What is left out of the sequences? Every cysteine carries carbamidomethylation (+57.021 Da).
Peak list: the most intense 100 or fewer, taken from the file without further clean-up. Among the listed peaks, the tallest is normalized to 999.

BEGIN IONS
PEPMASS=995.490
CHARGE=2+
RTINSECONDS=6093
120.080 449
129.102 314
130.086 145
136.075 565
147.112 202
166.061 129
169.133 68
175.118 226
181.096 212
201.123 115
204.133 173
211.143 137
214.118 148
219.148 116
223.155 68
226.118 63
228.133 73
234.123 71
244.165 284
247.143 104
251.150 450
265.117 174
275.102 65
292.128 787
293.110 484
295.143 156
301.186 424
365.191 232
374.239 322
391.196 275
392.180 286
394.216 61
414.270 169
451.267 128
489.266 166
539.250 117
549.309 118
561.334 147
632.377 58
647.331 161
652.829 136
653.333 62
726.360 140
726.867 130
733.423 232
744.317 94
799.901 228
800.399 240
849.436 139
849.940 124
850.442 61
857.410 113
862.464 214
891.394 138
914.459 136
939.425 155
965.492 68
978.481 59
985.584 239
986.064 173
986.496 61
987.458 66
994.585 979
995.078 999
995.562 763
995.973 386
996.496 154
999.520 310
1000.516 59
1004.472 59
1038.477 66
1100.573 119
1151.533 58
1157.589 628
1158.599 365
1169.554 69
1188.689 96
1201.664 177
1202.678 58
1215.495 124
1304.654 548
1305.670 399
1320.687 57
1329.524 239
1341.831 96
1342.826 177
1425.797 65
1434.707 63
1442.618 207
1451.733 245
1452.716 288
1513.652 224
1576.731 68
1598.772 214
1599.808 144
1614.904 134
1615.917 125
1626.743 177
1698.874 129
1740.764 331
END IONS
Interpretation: YQ(deam)VFFFGTHETAFLGPK
How sure: fairly high
Close rivals: none found
Mods: deamidation on Q2
Chemical formula: C98H132N20O25
Theoretical neutral mass: 1988.9673 Da
Taxon: Homo sapiens
Precursor neutral mass: 1988.965 Da
Order taken from the database: Y1-Q2
Assignments: immonium F at 120.08 | y_1-H2O at 129.10 | y_1-NH3 at 130.09 | immonium Y at 136.08 | y_1 at 147.11 | int VF-CO at 219.15 | y_2 at 244.17 | int VF at 247.14 | a_2 at 265.12 | b_2-H2O at 275.10 | b_2 at 293.11 | int FF at 295.14 | y_3 at 301.19 | b_3 at 392.18 | y_4 at 414.27 | b_4 at 539.25 | y_5 at 561.33 | y_6 at 632.38 | y_12²⁺ at 652.83 | y_12²⁺ iso1 at 653.33 | y_13²⁺ at 726.36 | y_13²⁺ iso1 at 726.87 | y_7 at 733.42 | y_14²⁺ at 799.90 | y_14²⁺ iso1 at 800.40 | y_15²⁺ at 849.44 | y_15²⁺ iso1 at 849.94 | y_15²⁺ iso2 at 850.44 | y_8 at 862.46 | parent-H2O²⁺ at 986.50 | y_9 at 999.52 | y_9 iso1 at 1000.52 | y_10 at 1100.57 | y_11 at 1157.59 | y_11 iso1 at 1158.60 | y_12 at 1304.65 | y_13-NH3 at 1434.71 | y_13 at 1451.73 | y_14 at 1598.77

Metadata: The analysed material came from Homo sapiens. The sample: run type: fraction series; strain: HEK293; material: cells; dose: 1 mg peptide; fraction: 04. Digested with trypsin. The method of fragmentation was HCD.